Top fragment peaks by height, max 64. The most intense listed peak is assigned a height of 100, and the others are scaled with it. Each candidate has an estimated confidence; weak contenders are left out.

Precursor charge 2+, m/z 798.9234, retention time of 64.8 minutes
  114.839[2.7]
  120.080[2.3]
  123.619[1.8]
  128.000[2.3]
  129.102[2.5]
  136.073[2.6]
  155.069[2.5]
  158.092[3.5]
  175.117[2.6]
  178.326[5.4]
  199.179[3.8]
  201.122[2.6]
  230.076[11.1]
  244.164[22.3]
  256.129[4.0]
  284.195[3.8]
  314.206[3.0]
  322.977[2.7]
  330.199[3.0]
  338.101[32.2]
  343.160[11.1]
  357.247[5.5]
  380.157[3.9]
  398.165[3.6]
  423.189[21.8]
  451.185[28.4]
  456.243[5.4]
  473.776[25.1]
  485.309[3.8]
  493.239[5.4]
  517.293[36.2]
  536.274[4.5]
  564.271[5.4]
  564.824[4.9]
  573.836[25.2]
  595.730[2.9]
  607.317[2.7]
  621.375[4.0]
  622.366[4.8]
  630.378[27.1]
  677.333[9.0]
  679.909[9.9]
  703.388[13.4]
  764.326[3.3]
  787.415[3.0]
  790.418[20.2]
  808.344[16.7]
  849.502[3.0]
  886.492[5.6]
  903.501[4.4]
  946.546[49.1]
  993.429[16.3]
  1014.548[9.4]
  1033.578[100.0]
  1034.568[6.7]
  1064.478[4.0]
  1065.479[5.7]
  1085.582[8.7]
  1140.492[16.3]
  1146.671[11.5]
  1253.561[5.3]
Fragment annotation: 244.164 [y2], 357.247 [y3], 485.309 [y4], 622.366 [y5], 849.502 [y7], 946.546 [y8], 473.776 [y8^2], 1033.578 [y9], 517.293 [y9^2], 1146.671 [y10], 573.836 [y10^2], 630.378 [y11^2], 679.909 [y12^2], 338.101 [b3], 451.185 [b4], 564.271 [b5], 677.333 [b12^2], 129.102 [y1-18], 564.824 [y10-18^2], 621.375 [y11-18^2], 423.189 [a4], 536.274 [a5], 790.418 [precursor-17^2], 201.122 [int. LS], 314.206 [int. LLS], 703.388 [int. PNLHQL]
Match: SC(triox)VLLSPNLHQLPK (confidence 90%)
Monoisotopic mass: 1595.8341 Da
Error: -1.2 ppm
Share of listed intensity explained: 71%
Backbone bonds with an ion: 10 of 13
Measured neutral mass: 1595.832 Da
Residues the ladder does not order: S1-C2, N8-L9, P13-K14

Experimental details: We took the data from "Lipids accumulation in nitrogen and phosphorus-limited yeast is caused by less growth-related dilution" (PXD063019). The study's record names Yarrowia lipolytica and Rhodotorula toruloides. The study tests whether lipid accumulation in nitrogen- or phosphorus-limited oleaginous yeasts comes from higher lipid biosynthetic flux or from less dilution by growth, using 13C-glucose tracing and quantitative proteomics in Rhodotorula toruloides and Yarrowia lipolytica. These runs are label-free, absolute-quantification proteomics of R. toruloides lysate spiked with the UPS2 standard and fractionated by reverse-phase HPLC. Sample details: strain: IFO0880; material: cells; method: label-free data-dependent acquisition, Orbitrap Fusion Lumos. Peptides were generated by digestion with trypsin. Ion dissociation was performed by HCD.